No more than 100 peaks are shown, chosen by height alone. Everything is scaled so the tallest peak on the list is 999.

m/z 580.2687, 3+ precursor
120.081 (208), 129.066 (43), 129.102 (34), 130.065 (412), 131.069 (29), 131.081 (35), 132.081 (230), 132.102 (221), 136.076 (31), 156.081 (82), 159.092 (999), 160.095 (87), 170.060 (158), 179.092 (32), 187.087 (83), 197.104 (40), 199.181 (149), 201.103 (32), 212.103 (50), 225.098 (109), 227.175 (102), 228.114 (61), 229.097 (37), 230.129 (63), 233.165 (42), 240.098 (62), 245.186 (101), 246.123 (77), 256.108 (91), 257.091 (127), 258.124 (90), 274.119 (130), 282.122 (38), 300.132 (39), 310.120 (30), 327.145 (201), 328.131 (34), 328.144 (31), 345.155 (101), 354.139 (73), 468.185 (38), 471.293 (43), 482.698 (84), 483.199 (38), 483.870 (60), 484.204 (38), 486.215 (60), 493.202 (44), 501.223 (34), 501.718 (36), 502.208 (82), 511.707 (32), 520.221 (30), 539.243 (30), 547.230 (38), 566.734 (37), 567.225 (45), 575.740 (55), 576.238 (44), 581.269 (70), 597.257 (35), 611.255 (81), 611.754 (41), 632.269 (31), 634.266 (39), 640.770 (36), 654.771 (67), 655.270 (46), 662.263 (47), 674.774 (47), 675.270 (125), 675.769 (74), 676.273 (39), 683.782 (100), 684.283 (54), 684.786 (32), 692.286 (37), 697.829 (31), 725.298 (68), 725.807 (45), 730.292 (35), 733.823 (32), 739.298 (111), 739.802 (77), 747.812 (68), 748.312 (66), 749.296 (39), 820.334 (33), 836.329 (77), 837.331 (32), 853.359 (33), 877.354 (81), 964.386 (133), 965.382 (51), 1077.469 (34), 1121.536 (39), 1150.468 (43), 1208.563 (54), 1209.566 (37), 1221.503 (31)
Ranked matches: {"WSAWSGSAGHHSDQLL": "90%"}
Mods: none; Chemical formula: C77H107N23O24; Error: -1.0 ppm; Share of listed intensity explained: 37%; Bond coverage: 7 of 15; Protein: Beta-crystallin A2 (CRYBA2, P26444); Taxon: Bos taurus; Neutral mass: 1737.784 Da; Order taken from the database: W1-S2, G6-D13
Fragment matches:
132.102 → y1
159.092 → W immonium
160.095 → W immonium 13C
227.175 → y2-H2O
245.186 → y2
246.123 → a2
256.108 → b2-H2O
274.119 → b2
327.145 → b3-H2O
345.155 → b3
468.185 → internal HSDQ
674.774 → b13-H2O 2+
683.782 → b13 2+
684.283 → b13 2+ 13C
684.786 → b13 2+ 13C2
697.829 → y13 2+
739.298 → b14-NH3 2+
739.802 → b14-NH3 2+ 13C
747.812 → b14 2+
748.312 → b14 2+ 13C
1121.536 → y11
1208.563 → y12
1209.566 → y12 13C

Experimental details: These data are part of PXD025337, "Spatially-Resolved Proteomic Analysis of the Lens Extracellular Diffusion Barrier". Sampled organism(s): Bos taurus. Sample details: material: lens cortex (laser capture microdissected). enzyme=trypsin. Peptides were fragmented with HCD and the spectra were recorded on Q Exactive Plus.